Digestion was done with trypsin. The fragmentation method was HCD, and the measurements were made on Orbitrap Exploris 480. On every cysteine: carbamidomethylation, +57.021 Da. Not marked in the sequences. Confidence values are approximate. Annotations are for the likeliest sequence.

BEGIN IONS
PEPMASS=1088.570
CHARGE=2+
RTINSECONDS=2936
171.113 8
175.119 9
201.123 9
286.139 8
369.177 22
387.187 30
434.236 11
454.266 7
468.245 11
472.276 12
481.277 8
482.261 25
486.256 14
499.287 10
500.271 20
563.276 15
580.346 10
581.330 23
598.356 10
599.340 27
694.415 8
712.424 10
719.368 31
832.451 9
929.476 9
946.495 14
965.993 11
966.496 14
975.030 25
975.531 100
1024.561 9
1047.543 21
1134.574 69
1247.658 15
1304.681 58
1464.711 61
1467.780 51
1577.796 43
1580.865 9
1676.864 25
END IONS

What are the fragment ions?
y(11) = 1134.574, y(14) = 1464.711, y(13) = 1304.681, y(15) = 1577.796, y(7) = 719.368, b(4) = 387.187, b(6) = 599.340, b(5)-H2O = 482.261, y(16) = 1676.864, b(6)-H2O = 581.330, b(4)-H2O = 369.177, y(10) = 1047.543, b(5) = 500.271, y(12) = 1247.658, y(5) = 563.276, y(9) = 946.495, a(5) = 472.276, y(4) = 434.236, b(7) = 712.424, y(8) = 832.451, int. IS = 201.123, y(1) = 175.119, b(9) = 929.476, b(7)-H2O = 694.415, b(3) = 286.139, b(2) = 171.113

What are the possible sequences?
GIDTIVLCGISTNIGVESTAR
How sure: very high, 99%

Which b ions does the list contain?
b2, b3, b4, b5, b6, b7 and b9.